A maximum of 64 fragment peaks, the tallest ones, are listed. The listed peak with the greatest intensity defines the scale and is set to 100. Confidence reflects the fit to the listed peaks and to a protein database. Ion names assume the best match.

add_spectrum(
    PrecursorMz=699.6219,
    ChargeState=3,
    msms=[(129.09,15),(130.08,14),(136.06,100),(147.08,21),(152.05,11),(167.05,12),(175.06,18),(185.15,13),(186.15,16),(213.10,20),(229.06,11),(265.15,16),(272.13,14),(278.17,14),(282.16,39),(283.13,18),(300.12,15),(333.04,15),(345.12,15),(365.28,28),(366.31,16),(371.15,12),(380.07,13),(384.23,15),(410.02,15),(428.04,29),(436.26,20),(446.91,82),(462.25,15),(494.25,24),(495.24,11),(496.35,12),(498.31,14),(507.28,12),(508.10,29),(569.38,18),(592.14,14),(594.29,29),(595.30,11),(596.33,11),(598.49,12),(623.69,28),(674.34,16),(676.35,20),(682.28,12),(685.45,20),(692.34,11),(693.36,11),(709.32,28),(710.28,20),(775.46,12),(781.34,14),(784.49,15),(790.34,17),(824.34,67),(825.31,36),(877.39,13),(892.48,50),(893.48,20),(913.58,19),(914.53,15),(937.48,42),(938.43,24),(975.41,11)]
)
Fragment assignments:
  147.08 y1
  278.17 y2
  365.28 y3
  436.26 y4
  507.28 y5
  594.29 y6
  709.32 y7
  824.34 y8
  937.48 y9
  265.15 b2
  380.07 b3
  592.14 b5
  790.34 b7
  975.41 b9
  129.09 y1-H2O
  167.05 b2-H3PO4
  282.16 b3-H3PO4
  494.25 b5-H3PO4
  877.39 b9-H3PO4
  692.34 b7-H3PO4 or y7-NH3
  595.30 y6 iso1
  825.31 y8 iso1
  938.43 y9 iso1
Putative peptide: S(ph)PDPDPTGQNALDDSAASMK
ID confidence: 0.80
Next best: SPDPDPT(ph)GQNALDDSAASMK 0.15
Too few site-determining ions to place the modification firmly.
Neutral mass: 2095.844 Da

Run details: Species: Mus musculus. Data acquired on Orbitrap Fusion Lumos. Fragment tolerance: 0.5 m/z.